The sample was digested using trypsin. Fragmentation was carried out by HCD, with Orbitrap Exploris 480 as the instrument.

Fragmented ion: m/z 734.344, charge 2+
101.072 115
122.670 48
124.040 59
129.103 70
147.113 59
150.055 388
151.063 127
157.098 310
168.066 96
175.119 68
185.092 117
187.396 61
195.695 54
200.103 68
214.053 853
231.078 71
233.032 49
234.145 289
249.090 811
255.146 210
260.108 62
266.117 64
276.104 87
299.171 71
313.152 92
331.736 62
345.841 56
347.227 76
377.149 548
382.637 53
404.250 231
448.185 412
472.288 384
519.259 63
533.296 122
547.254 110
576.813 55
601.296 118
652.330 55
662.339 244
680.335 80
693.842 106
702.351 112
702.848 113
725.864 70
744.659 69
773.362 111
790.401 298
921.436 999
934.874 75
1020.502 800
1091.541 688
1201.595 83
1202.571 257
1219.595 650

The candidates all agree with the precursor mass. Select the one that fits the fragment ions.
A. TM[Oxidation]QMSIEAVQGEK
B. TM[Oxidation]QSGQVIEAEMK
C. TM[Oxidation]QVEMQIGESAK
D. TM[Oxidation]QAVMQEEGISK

The answer is D.

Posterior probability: 99%
Peak assignments: 101.07 [Q immonium], 129.10 [y1-H2O], 147.11 [y1], 185.09 [b2-CH4SO], 200.10 [QA internal], 231.08 [b2-H2O], 234.15 [y2], 249.09 [b2], 260.11 [MQ internal], 276.10 [M[Oxidation]Q internal], 299.17 [QAV internal], 313.15 [b3-CH4SO], 347.23 [y3], 377.15 [b3], 404.25 [y4], 448.19 [b4], 519.26 [a5], 533.30 [y5], 547.25 [b5], 601.30 [y11-H2O 2+], 662.34 [y6], 773.36 [y7-NH3], 790.40 [y7], 921.44 [y8], 1020.50 [y9], 1091.54 [y10], 1201.60 [y11-H2O], 1202.57 [y11-NH3], 1219.60 [y11]